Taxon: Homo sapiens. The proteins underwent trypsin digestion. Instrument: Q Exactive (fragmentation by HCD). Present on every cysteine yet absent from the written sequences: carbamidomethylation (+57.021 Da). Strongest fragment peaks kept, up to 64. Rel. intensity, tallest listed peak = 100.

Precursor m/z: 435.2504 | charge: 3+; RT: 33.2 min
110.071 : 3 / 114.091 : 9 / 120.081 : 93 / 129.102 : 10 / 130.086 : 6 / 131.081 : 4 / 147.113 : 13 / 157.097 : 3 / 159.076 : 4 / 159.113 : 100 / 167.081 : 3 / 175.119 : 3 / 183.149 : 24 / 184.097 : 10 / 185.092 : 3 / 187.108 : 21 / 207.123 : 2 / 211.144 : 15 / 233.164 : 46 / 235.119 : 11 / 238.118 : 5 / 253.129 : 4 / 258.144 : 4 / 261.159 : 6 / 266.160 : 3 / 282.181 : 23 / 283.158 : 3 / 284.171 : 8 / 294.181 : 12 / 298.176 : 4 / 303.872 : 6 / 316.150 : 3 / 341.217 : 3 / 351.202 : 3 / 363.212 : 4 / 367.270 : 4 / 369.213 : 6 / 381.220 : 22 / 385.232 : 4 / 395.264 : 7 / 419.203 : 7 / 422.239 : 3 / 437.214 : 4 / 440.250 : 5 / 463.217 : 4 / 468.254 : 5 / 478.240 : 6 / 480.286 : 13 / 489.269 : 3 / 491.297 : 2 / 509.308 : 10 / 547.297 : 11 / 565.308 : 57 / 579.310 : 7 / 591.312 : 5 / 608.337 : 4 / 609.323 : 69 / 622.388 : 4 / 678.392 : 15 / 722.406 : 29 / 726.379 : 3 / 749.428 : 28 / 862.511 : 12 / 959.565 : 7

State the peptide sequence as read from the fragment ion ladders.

Neutral mass 1302.729 Da (precursor m/z 435.2504, 3+).

Beginning at water plus a proton (19.018), read the y ions from the C-terminus:
y1 147.113: +128.095 = K
y2 284.171: +137.058 = H
y3 381.220: +97.049 = P
y4 468.254: +87.034 = S
y5 565.308: +97.054 = P
y6 678.392: +113.084 = L/I
y7 749.428: +71.036 = A
y8 862.511: +113.083 = L/I
y9 959.565: +97.054 = P
The gap from the last y ion to the whole peptide (MH+) is 344.17, which corresponds to residues not identified by this step

Start at 1.007 (a proton) and follow the b series from the N-terminus:
b2 187.108: +186.101 = possibly S + V (order not shown)
b3 258.144: +71.036 = A

b 258.144 plus y 959.565 differs from the neutral mass plus two protons by 87.03 = S

The steps fix (186.101 Da)ASPLALPSPHK, where a mass stands for residues that they leave open. Any L could be I.

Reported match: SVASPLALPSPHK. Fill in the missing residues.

186.101 Da is SV, whose residues add up to 186.100.
The whole peptide comes to 1302.730 Da, against 1302.729 measured.

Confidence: 0.99
Explained peaks:
110.071  immonium H
129.102  y1-H2O
130.086  y1-NH3
131.081  int(AS-CO)
147.113  y1
157.097  int(SP-CO)
159.076  int(AS)
159.113  a2
167.081  int(SP-H2O)
183.149  int(PL-CO)
185.092  int(SP)
187.108  b2
207.123  int(PH-CO)
211.144  int(PL)
235.119  int(PH)
258.144  b3
266.160  y2-H2O
282.181  int(PLA)
283.158  y5^2
284.171  y2
298.176  int(SPL)
363.212  y3-H2O
369.213  int(ASPL)
381.220  y3
395.264  int(PLAL)
419.203  int(PSPH)
468.254  y4
480.286  y9^2
547.297  y5-H2O
565.308  y5
608.337  b7-H2O
678.392  y6
749.428  y7
862.511  y8
959.565  y9